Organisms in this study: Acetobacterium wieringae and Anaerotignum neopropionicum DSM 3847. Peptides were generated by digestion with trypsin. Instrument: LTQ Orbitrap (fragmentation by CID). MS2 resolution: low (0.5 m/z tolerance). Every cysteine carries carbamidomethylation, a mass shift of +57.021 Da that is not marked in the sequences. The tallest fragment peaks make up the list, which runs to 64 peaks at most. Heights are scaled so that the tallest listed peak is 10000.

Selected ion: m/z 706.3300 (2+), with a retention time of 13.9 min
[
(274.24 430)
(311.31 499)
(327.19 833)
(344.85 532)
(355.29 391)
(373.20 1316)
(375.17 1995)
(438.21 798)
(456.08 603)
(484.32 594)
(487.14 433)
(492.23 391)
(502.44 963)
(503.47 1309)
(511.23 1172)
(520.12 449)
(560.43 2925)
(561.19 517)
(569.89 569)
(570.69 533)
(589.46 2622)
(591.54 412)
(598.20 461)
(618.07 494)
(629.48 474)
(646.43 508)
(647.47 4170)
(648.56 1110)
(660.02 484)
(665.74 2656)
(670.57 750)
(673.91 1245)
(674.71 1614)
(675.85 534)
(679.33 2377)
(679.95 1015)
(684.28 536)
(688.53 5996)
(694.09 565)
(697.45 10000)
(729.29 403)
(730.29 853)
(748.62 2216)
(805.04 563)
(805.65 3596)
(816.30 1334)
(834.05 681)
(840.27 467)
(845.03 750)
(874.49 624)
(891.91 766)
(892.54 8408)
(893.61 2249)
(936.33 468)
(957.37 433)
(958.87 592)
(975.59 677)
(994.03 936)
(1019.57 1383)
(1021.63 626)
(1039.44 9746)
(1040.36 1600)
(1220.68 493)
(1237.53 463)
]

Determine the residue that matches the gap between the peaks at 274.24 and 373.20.
A difference of 98.96 is observed; it matches valine (V), residue mass 99.07.

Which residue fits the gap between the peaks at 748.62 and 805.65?
Observed difference: 57.03. Matching residue: glycine (G). Residue mass: 57.02.

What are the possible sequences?
TDGVM[Oxidation]SGTSGQSLR
Probability: 0.99
Other possibilities: nothing close

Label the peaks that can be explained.
* 697.45 = precursor-18^2+
* 1039.44 = y(10)
* 892.54 = y(9)
* 647.47 = y(6)
* 805.65 = y(8)
* 560.43 = y(5)
* 589.46 = b(6)-18 or y(12)-18^2+
* 893.61 = y(9) iso1
* 748.62 = y(7)
* 375.17 = y(3) or y(7)^2+
* 1040.36 = y(10) iso1
* 1019.57 = b(11)-18
* 373.20 = b(4)
* 503.47 = y(4)
* 648.56 = y(6) iso1
* 502.44 = b(5)-18
* 1021.63 = y(10)-18
* 874.49 = y(9)-18
* 569.89 = y(11)^2+
* 646.43 = b(7)-18
* 1220.68 = b(13)-17
* 629.48 = y(6)-18
* 1237.53 = b(13)
* 274.24 = b(3)
* 355.29 = b(4)-18
* 492.23 = a(5)